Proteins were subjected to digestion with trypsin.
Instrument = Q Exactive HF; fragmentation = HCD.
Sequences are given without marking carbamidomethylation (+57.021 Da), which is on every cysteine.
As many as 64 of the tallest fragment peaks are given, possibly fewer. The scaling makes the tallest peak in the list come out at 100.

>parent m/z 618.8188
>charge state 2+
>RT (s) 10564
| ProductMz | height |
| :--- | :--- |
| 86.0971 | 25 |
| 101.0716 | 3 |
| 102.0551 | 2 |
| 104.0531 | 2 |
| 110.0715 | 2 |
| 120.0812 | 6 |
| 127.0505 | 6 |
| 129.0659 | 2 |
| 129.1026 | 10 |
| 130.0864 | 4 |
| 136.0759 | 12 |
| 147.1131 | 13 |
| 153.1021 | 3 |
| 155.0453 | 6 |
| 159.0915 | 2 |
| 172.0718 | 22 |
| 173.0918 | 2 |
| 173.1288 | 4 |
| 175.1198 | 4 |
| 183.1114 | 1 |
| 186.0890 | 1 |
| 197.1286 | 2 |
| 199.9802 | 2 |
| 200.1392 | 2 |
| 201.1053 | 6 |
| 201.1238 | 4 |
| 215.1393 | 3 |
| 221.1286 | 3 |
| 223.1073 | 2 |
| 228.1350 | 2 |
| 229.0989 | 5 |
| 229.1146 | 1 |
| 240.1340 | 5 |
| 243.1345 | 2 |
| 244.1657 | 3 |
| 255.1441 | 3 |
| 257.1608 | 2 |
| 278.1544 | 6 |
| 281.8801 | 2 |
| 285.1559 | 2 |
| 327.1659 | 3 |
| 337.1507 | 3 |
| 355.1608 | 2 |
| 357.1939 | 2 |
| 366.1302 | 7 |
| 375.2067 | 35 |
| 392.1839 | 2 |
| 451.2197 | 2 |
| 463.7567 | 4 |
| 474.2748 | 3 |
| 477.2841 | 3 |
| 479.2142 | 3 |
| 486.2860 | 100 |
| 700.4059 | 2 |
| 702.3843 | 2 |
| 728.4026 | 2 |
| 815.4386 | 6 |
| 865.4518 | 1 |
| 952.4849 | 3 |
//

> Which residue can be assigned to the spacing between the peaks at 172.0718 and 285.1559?
The peaks are 113.0841 apart, matching leucine or isoleucine (L/I) with residue mass 113.0841.

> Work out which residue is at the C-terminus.
Lysine, written K.

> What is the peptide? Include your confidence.
GNLSYDLVPMK
P(correct): 0.99
Alternatives: none found

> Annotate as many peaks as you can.
86.0971 is immonium L/I; 104.0531 is immonium M; 129.1026 is y1-H2O; 130.0864 is y1-NH3; 136.0759 is immonium Y; 147.1131 is y1; 155.0453 is b2-NH3; 172.0718 is b2; 257.1608 is a3; 278.1544 is y2; 285.1559 is b3; 355.1608 is b4-NH3; 357.1939 is y3-H2O; 366.1302 is SYD internal; 375.2067 is y3; 392.1839 is YDL internal; 474.2748 is y4; 479.2142 is LSYD internal; 702.3843 is y6; 865.4518 is y7; 952.4849 is y8